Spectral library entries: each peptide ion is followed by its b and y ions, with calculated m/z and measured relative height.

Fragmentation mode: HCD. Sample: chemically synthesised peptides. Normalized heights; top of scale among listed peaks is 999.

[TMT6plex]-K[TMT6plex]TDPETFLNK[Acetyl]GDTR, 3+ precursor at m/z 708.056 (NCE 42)
175.119,100 <y1>
276.167,589 <y2>
294.218,30 <b1 2+>
344.742,30 <b2 2+>
402.255,999 <b3 2+>
448.215,20 <y4>
450.781,10 <b4 2+>
515.303,80 <b5 2+>
565.827,50 <b6 2+>
587.428,20 <b1>
618.321,20 <y5>
639.361,30 <b7 2+>
732.363,30 <y6>
803.503,60 <b3>
845.448,30 <y7>
992.516,20 <y8>
1093.564,20 <y9>
1319.659,70 <y11>

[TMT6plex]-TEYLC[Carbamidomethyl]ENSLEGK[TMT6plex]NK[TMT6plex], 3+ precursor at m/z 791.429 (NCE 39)
331.218,490 <b1>
376.276,450 <y1>
424.292,90 <y3 2+>
452.803,769 <y4 2+>
460.260,999 <b2>
490.319,500 <y2>
517.324,200 <y5 2+>
573.866,160 <y6 2+>
617.382,200 <y7 2+>
623.324,779 <b3>
674.403,180 <y8 2+>
736.408,619 <b4>
738.925,90 <y9 2+>
818.940,210 <y10 2+>
847.577,50 <y3>
875.482,140 <y11 2+>
896.439,200 <b5>
904.598,300 <y4>
941.985,80 <b12 2+>
957.014,100 <y12 2+>
999.006,50 <b13 2+>
1021.535,100 <y13 2+>
1025.481,180 <b6>
1033.641,190 <y5>
1139.524,120 <b7>
1146.725,50 <y6>
1226.556,120 <b8>
1233.757,60 <y7>
1339.640,30 <b9>
1347.800,50 <y8>
1468.683,50 <b10>
1476.842,20 <y9>

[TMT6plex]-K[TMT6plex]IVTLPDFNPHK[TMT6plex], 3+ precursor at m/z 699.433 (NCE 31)
257.171,310 <y2 2+>
294.218,50 <b1 2+>
305.697,879 <y3 2+>
350.760,100 <b2 2+>
362.719,90 <y4 2+>
376.276,500 <y1>
400.294,230 <b3 2+>
436.253,230 <y5 2+>
450.818,539 <b4 2+>
507.360,869 <b5 2+>
513.335,330 <y2>
542.293,380 <y7 2+>
555.886,30 <b6 2+>
587.428,90 <b1>
598.835,50 <y8 2+>
610.387,999 <y3>
613.400,719 <b7 2+>
649.359,20 <y9 2+>
686.934,300 <b8 2+>
700.512,70 <b2>
724.430,140 <y4>
743.955,789 <b9 2+>
792.482,40 <b10 2+>
799.581,90 <b3>
861.011,60 <b11 2+>
871.499,180 <y5>
900.628,210 <b4>
986.526,60 <y6>
1013.712,410 <b5>
1083.578,490 <y7>
1196.662,40 <y8>
1225.792,260 <b7>
1297.710,60 <y9>
1372.860,50 <b8>
1486.903,200 <b9>

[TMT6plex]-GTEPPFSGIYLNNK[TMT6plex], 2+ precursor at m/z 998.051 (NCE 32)
287.192,70 <b1>
376.276,170 <y1>
388.239,170 <b2>
490.319,140 <y2>
517.282,999 <b3>
604.362,210 <y3>
614.335,140 <b4>
691.388,30 <y10 2+>
717.446,140 <y4>
739.914,440 <y11 2+>
858.456,70 <b6>
880.509,210 <y5>
945.488,70 <b7>
993.593,40 <y6>
1002.509,70 <b8>
1050.615,110 <y7>
1115.593,100 <b9>
1137.646,100 <y8>
1278.657,70 <b10>
1284.715,40 <y9>
1381.768,110 <y10>
1391.741,40 <b11>
1478.820,400 <y11>
1505.784,30 <b12>
1607.863,20 <y12>
1619.827,20 <b13>

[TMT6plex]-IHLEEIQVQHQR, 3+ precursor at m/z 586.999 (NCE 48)
175.119,190 <y1>
220.622,20 <y3 2+>
240.660,220 <b2 2+>
297.202,100 <b3 2+>
303.178,120 <y2>
343.254,599 <b1>
361.724,190 <b4 2+>
426.245,120 <b5 2+>
440.236,120 <y3>
480.313,999 <b2>
568.295,100 <y4>
593.397,120 <b3>
667.363,100 <y5>
722.440,130 <b4>
795.422,80 <y6>
851.482,90 <b5>
908.506,30 <y7>

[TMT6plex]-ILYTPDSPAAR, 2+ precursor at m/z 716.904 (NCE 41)
175.119,400 <y1>
246.156,40 <y2>
317.193,10 <y3>
343.254,549 <b1>
414.246,150 <y4>
456.338,380 <b2>
501.278,999 <y5>
616.305,20 <y6>
619.402,260 <b3>
713.358,110 <y7>
720.449,240 <b4>
814.405,40 <y8>
932.529,100 <b6>
977.469,80 <y9>
1019.561,50 <b7>
1090.553,120 <y10>

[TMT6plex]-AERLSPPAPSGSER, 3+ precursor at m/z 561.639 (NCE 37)
175.119,939 <y1>
293.679,569 <b3 2+>
301.207,90 <b1>
304.162,40 <y2>
316.654,320 <y6 2+>
350.221,70 <b4 2+>
352.172,10 <y7 2+>
391.194,30 <y3>
393.737,549 <b5 2+>
400.698,110 <y8 2+>
430.250,140 <b2>
442.264,120 <b6 2+>
448.215,100 <y4>
449.225,699 <y9 2+>
490.790,360 <b7 2+>
526.309,809 <b8 2+>
535.247,220 <y5>
574.835,40 <b9 2+>
586.351,40 <b3>
618.351,230 <b10 2+>
627.333,140 <y12 2+>
632.300,999 <y6>
646.862,380 <b11 2+>
690.378,330 <b12 2+>
691.855,50 <y13 2+>
699.435,30 <b4>
703.337,330 <y7>
754.899,519 <b13 2+>
786.467,100 <b5>
800.390,909 <y8>
897.442,689 <y9>
984.474,160 <y10>
1051.610,140 <b8>
1097.559,120 <y11>

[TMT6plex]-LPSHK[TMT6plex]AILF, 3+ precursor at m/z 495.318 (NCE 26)
166.086,105 <y1>
279.170,316 <y2>
332.703,210 <b4 2+>
343.254,105 <b1>
511.332,473 <b5 2+>
527.339,210 <b3>
546.850,684 <b6 2+>
603.392,999 <b7 2+>
659.934,210 <b8 2+>
664.398,53 <b4>
820.549,158 <y5>